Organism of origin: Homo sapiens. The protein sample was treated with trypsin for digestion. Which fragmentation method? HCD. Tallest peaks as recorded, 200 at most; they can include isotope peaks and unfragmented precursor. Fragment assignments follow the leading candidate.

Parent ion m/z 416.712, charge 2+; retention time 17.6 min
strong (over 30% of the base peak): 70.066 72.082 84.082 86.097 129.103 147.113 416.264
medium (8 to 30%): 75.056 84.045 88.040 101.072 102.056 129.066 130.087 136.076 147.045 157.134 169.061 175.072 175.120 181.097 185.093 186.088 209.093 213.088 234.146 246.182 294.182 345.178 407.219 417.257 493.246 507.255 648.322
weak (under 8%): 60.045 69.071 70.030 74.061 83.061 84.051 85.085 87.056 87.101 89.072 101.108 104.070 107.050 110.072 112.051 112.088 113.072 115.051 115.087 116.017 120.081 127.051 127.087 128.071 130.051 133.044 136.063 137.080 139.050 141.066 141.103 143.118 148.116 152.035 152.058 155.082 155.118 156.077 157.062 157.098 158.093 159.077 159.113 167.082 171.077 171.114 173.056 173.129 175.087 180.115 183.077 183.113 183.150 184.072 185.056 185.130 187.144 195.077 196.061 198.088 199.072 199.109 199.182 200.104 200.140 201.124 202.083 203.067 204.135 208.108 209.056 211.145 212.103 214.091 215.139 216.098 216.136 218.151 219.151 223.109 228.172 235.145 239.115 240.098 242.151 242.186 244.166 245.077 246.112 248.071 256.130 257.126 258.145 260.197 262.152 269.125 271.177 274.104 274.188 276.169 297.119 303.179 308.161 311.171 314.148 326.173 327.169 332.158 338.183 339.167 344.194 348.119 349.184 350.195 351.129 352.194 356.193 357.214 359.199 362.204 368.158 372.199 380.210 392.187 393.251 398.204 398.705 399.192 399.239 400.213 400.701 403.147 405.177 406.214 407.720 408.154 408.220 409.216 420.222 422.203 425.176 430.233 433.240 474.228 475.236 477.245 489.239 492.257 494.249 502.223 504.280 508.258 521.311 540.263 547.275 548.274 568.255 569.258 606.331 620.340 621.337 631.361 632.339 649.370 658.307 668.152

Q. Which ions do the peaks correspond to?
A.
175.120 y1 +R
262.152 y2 +S
349.184 y3 +S
420.222 y4 +A
507.255 y5 +S
620.340 y6 +L
359.199 y7^2+ +P
213.088 b2 +DP
326.173 b3 +L
658.307 b7
158.093 y1-NH3
332.158 y3-NH3
489.239 y5-H2O
350.195 y7-H2O^2+
195.077 b2-H2O
308.161 b3-H2O
88.040 a1
185.093 a2
60.045 imm S
70.066 imm P
86.097 imm L/I
112.088 imm R-NH3
87.101 imm L/I iso1
214.091 b2 iso1
508.258 y5 iso1

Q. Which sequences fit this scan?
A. DPLSASSR
Confidence: 98%